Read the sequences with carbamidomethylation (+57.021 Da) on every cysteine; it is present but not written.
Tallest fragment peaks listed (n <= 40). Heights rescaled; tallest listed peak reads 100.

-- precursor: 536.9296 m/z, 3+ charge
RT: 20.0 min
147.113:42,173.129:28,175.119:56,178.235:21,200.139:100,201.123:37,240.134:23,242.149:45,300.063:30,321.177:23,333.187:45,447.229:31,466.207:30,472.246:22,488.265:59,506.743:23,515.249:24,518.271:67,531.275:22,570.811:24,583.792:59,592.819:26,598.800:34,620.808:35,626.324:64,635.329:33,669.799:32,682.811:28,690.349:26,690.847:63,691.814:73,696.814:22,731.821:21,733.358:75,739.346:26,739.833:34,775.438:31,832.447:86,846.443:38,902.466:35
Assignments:
- 175.12: y1
- 333.19: y3
- 447.23: y4
- 518.27: y5
- 733.36: y7
- 846.44: y8
- 242.15: b2
- 570.81: y11-H3PO4++
- 635.33: y12-H3PO4++
- 739.35: y13-H2O++
- 739.83: y13-NH3++
Top candidate: LQES[+79.9663]PKLSQANGTR (prob. 0.99)
PTMs: phosphorylation on S4; Theoretical neutral mass: 1607.7668 Da; Precursor mass error: +0.1 ppm; Intensity explained: 30%; Backbone bonds with an ion: 7 of 13; Measured neutral mass: 1607.767 Da; Residues the ladder does not order: L1-Q2, E3-K6, S8-Q9, G12-T13

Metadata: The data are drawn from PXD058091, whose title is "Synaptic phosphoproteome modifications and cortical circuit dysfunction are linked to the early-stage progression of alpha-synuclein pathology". Source species: Mus musculus. Sample conditions: strain: C57; material: sensorimotor cortex homogenate; treatment: alpha-synuclein preformed fibrils; time: 3 months post-injection; extract: phosphopeptide enrichment (PolyMAC). Digestion was done with trypsin. Run on Orbitrap Fusion Lumos, fragmented with HCD.